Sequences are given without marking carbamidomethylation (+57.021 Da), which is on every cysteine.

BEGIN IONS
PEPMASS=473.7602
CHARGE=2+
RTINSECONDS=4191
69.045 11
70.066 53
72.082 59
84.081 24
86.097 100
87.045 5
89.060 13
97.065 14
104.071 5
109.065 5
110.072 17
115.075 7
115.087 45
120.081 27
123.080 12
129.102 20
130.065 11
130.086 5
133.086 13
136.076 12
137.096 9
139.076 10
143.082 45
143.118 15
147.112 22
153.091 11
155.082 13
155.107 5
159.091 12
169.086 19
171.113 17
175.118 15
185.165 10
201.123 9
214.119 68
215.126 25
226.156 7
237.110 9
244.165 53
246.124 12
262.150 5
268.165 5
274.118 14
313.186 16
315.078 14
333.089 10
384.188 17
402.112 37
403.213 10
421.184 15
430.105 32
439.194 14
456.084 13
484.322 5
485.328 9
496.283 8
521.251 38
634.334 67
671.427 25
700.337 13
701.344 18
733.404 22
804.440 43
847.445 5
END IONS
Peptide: [+43.0058]-VAVLCVSR
Estimated confidence: 0.99
Mods: carbamylation on the N-terminus | Molecular formula: C39H71N13O12S | Precursor mass error: -0.8 ppm | Intensity explained: 43% | Bond coverage: 6 of 7 | Protein match: FAST kinase domain-containing protein 2, mitochondrial (FASTKD2, Q9NYY8) | Protein's organism: Homo sapiens | Order taken from the database: C5-V6
Fragment ions:
72.08	Imm-V
86.10	Imm-L/I
115.09	a1
143.08	b1
143.12	int. AV-CO
171.11	int. AV
175.12	y1
214.12	b2
262.15	y2
313.19	b3
521.25	y4
634.33	y5
733.40	y6
804.44	y7

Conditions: The sample originates from Homo sapiens. Sample details: strain: U2OS; treatment: untreated; time: 0 h; extract: His10-SUMO-2 conjugate purification (denaturing). Protease for the digest: trypsin. Fragmentation | HCD.